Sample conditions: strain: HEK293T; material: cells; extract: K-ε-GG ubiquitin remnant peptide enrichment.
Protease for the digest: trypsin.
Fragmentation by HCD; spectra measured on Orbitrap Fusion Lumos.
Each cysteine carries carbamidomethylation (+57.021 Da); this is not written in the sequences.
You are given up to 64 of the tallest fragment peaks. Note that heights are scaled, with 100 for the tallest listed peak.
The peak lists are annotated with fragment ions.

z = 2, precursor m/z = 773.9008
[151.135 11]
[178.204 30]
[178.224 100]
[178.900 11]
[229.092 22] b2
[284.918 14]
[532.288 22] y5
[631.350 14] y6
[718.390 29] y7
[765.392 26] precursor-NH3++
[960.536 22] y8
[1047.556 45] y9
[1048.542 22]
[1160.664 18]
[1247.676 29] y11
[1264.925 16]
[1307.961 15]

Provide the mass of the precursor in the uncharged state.
Neutral mass = 2 × (m/z − 1.00728) = 1545.787 Da.

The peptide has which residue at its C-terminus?
Arginine (R).

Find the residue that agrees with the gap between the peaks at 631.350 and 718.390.
Between the peaks lies a gap of 87.040, matching serine (S), for which the residue mass is 87.032.

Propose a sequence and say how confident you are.
NNASLSK[GG]SVGVSNR (very high, 99%)